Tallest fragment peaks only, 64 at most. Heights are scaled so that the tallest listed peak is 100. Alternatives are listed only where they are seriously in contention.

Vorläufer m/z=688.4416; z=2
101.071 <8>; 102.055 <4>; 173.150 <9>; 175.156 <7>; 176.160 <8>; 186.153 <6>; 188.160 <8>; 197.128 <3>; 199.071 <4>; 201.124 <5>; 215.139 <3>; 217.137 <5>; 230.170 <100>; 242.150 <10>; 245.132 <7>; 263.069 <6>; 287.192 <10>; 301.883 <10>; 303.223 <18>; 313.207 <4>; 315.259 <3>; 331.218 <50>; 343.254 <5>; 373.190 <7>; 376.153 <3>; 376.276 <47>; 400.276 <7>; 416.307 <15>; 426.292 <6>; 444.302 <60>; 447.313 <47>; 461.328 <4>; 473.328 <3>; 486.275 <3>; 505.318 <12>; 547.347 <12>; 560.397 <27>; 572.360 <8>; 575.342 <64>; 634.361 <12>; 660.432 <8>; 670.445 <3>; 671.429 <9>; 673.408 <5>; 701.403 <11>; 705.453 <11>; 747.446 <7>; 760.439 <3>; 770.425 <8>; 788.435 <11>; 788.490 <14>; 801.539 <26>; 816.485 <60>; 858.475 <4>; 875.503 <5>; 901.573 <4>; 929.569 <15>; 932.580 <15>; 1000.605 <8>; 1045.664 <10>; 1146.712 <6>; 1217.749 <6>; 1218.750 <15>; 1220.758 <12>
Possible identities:
1. (+229.16)-TLMLQIAK(+229.16) (confidence 99%)
PTMs: a TMT 6/10/11-plex tag on the N-terminus and a TMT 6/10/11-plex tag on K8
Theoretical neutral mass: 1374.8674 Da
Cleavages seen: 6 of 7
Taxon: Mus musculus
Observed mass: 1374.869 Da
Residues the ladder does not order: L4-Q5
Ions assigned:
101.071 <8> immonium Q; 102.055 <4> ?; 173.150 <9> ?; 175.156 <7> ?; 176.160 <8> ?; 186.153 <6> ?; 188.160 <8> ?; 197.128 <3> ?; 199.071 <4> ?; 201.124 <5> ?; 215.139 <3> ?; 217.137 <5> int. LM-28; 230.170 <100> intact tag; 242.150 <10> int. LQ; 245.132 <7> int. LM; 263.069 <6> ?; 287.192 <10> ?; 301.883 <10> ?; 303.223 <18> a1; 313.207 <4> ?; 315.259 <3> ?; 331.218 <50> b1; 343.254 <5> ?; 373.190 <7> int. MLQ; 376.153 <3> ?; 376.276 <47> y1; 400.276 <7> ?; 416.307 <15> a2; 426.292 <6> b2-18; 444.302 <60> b2; 447.313 <47> y2; 461.328 <4> ?; 473.328 <3> ?; 486.275 <3> int. LMLQ; 505.318 <12> ?; 547.347 <12> a3; 560.397 <27> y3; 572.360 <8> ?; 575.342 <64> b3; 634.361 <12> ?; 660.432 <8> ?; 670.445 <3> y4-18; 671.429 <9> y4-17; 673.408 <5> ?; 701.403 <11> ?; 705.453 <11> ?; 747.446 <7> ?; 760.439 <3> ?; 770.425 <8> ?; 788.435 <11> ?; 788.490 <14> a5; 801.539 <26> y5; 816.485 <60> b5; 858.475 <4> ?; 875.503 <5> ?; 901.573 <4> a6; 929.569 <15> b6; 932.580 <15> y6; 1000.605 <8> b7; 1045.664 <10> y7; 1146.712 <6> ?; 1217.749 <6> ?; 1218.750 <15> ?; 1220.758 <12> ?

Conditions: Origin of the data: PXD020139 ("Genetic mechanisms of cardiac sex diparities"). The specimen is from Mus musculus. enzyme=trypsin. Acquisition: HCD on Q Exactive HF.